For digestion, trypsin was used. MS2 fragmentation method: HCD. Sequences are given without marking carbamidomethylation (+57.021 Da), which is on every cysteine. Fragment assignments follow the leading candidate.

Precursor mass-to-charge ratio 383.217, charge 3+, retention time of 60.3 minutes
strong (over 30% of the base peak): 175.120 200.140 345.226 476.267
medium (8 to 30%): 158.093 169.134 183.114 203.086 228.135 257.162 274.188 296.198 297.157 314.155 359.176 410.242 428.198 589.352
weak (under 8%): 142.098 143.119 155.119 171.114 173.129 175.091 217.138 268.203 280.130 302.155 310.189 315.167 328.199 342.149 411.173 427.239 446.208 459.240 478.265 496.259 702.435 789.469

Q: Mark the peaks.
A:
175.120	y1 +R
274.188	y2 +V
345.226	y3 +A
476.267	y4 +M
589.352	y5 +L
702.435	y6 +L
789.469	y7 +S
228.135	b2 +NL
359.176	b3 +M
446.208	b4 +S
158.093	y1-NH3
257.162	y2-NH3
328.199	y3-NH3
459.240	y4-NH3
342.149	b3-NH3
428.198	b4-H2O
200.140	a2
143.119	internal AV-CO
171.114	internal AV
175.091	internal MA-CO
203.086	internal MA
302.155	internal MAV

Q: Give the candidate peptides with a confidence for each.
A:
- NLMSLLMAVR [99%]

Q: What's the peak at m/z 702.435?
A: Ion: y6. m/z: 702.435. Corresponds to the last 6 residues (LLMAVR), charge 1+.

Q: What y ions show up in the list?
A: y1, y2, y3, y4, y5, y6 and y7.

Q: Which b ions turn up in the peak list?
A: b2, b3 and b4.

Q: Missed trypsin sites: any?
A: No missed sites.